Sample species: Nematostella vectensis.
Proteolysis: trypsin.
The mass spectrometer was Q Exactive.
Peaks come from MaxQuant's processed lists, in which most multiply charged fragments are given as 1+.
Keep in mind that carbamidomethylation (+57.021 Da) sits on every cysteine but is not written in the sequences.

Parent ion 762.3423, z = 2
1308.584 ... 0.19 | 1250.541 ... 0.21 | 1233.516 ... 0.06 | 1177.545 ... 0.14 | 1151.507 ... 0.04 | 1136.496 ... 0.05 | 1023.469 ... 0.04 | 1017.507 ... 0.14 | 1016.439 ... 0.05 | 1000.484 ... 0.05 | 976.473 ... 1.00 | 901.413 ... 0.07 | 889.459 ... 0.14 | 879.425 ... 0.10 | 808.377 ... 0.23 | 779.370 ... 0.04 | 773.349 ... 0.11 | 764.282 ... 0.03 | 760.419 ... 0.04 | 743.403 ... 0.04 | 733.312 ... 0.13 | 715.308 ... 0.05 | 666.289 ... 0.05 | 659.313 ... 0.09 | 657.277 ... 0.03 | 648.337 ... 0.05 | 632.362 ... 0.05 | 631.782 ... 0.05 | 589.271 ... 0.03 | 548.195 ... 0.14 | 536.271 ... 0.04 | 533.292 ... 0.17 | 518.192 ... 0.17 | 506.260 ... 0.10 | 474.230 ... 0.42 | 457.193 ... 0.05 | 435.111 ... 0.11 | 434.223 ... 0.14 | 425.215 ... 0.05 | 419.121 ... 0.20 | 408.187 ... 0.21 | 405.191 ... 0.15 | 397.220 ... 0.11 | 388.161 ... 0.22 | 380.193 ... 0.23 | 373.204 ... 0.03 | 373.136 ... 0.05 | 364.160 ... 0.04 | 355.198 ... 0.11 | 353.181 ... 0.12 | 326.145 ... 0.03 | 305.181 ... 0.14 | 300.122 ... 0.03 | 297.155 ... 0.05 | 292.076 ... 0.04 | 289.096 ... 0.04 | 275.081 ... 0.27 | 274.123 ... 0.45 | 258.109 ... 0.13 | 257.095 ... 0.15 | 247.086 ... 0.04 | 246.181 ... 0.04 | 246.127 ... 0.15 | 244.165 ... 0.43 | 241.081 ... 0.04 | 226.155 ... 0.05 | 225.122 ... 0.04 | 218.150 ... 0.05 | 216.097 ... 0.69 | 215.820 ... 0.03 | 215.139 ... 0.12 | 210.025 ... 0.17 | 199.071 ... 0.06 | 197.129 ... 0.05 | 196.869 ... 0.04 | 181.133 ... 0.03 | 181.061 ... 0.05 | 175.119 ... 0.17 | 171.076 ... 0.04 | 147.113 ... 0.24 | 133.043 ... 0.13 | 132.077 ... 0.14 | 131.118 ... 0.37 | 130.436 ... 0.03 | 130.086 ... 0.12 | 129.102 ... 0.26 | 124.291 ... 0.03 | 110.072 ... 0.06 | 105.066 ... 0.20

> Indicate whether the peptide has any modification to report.
No, none.

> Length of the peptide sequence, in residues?
13 residues long.

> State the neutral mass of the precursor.
M = (m/z − 1.00728) × 2 = 1522.670 Da.

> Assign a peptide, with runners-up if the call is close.
SQMCQEQVVESAK
How sure: 99%

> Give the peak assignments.
216.097: b2
129.102: y1-H2O
147.113: y1
1308.584: y11
533.292: y5
434.223: y4
305.181: y3
1177.545: y10
889.459: y8
548.195: int QMCQ
1017.507: y9
133.043: immonium C(cam)
130.086: y1-NH3
199.071: b2-NH3
218.150: y2
1000.484: y9-NH3
632.362: y6
743.403: y7-NH3
760.419: y7
589.271: y10++

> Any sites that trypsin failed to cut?
Zero missed sites.

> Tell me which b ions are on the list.
b2.

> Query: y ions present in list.
y1, y2, y3, y4, y5, y6, y7, y8, y9, y10 and y11.